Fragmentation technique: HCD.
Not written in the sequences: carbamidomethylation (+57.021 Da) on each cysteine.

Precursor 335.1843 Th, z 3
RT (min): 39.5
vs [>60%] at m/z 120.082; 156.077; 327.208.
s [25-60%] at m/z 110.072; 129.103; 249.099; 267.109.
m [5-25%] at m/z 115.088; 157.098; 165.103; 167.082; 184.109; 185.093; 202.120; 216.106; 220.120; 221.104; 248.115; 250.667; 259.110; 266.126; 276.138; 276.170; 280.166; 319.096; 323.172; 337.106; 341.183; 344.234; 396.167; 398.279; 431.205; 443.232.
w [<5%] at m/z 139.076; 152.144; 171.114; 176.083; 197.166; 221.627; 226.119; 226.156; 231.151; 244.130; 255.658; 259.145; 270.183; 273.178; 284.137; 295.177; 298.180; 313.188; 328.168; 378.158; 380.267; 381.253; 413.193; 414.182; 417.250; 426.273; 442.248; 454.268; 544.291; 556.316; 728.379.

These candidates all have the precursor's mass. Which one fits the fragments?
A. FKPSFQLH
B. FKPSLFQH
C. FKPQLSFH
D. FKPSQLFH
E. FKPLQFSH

Answer B: FKPSLFQH.

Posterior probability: 0.99
Ions assigned: 156.077: y1; 120.082: F immonium; 110.072: H immonium; 267.109: y2-NH3; 431.205: y3; 185.093: int. PS; 266.126: y2-H2O; 157.098: int. PS-CO; 167.082: int. PS-H2O; 443.232: b4-NH3; 276.170: b2; 280.166: int. PSL-H2O; 216.106: y3++; 284.137: y2; 298.180: int. PSL; 226.156: int. KP; 295.177: int. KPS-H2O; 413.193: y3-H2O; 414.182: y3-NH3; 426.273: int. KPSL; 313.188: int. KPS; 544.291: y4; 442.248: b4-H2O; 259.145: b2-NH3; 728.379: y6; 556.316: b5-NH3; 221.627: b4-H2O++